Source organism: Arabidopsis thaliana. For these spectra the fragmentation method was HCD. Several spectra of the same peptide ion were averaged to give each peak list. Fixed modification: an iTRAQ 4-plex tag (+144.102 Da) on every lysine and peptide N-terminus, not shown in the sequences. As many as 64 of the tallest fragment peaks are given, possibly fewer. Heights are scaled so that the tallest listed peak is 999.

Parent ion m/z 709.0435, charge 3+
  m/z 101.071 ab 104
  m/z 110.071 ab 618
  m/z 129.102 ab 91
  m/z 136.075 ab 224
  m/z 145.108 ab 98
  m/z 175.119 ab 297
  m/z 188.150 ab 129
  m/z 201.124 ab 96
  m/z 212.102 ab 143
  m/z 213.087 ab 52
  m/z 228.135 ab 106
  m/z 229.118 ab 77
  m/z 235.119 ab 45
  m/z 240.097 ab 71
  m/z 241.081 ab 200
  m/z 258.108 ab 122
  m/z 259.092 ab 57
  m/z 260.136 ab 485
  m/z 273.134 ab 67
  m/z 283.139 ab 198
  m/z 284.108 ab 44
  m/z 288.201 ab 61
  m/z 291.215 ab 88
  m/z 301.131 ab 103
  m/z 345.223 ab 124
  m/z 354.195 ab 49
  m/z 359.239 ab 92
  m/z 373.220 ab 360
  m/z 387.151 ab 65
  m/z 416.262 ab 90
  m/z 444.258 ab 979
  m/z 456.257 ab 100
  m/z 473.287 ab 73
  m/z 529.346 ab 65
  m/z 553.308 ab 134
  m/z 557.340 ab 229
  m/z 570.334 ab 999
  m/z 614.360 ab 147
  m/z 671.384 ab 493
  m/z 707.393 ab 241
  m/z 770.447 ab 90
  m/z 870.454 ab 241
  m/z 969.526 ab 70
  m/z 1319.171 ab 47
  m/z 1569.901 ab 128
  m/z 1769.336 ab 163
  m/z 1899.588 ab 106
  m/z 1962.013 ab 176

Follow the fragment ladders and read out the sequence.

The precursor ion at m/z 709.0435 carries charge 3+, so its neutral mass is 2124.109 Da.

Here is the y series, read from the C-terminus and starting from water plus a proton (19.018):
y1 175.119: +156.101 = R
y2 288.201: +113.082 = L/I
y3 359.239: +71.038 = A
y4 473.287: +114.048 = N
y5 570.334: +97.047 = P
y6 707.393: +137.059 = H
y7 870.454: +163.061 = Y
y8 969.526: +99.072 = V
The whole peptide (MH+) lies 1155.59 above the last y ion, matching an unread stretch

The b series is read from the N-terminus and starts from a proton (1.007):
b1 260.136: +259.129 = possibly D, after taking off the terminal +144.10
b2 373.220: +113.084 = L/I
b3 444.258: +71.038 = A
b4 557.340: +113.082 = L/I
b5 614.360: +57.020 = G
b6 671.384: +57.024 = G
b7 770.447: +99.063 = V

Joining the ladders at b 770.447 and y 969.526: 386.15 = an unread stretch

Partial sequence: [259.129]LALGGV[386.15]VYHPNALR. L = Leu or Ile.

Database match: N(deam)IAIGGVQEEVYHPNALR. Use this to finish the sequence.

259.129: (itraq4)-N(deam), 259.129 by calculation
386.15: QEE, 386.144 by calculation
Calculated mass 2124.109 Da; observed 2124.109 Da.

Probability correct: 99%
Annotated peaks: 101.071 imm. Q, 110.071 imm. H, 136.075 imm. Y, 145.108 cleaved tag, 175.119 y1, 201.124 int. EV-28, 212.102 int. PN, 228.135 int. VQ, 229.118 int. EV, 235.119 int. HP, 240.097 int. QE-18, 241.081 int. EE-18, 258.108 int. QE, 259.092 int. EE, 260.136 b1, 273.134 int. YH-28, 283.139 int. PNA, 288.201 y2, 301.131 int. YH, 345.223 a2, 354.195 y6^2+, 359.239 y3, 373.220 b2, 387.151 int. QEE, 416.262 a3, 444.258 b3, 456.257 y4-17, 473.287 y4, 529.346 a4, 553.308 y5-17, 557.340 b4, 570.334 y5, 614.360 b5, 671.384 b6, 707.393 y6, 770.447 b7, 870.454 y7, 969.526 y8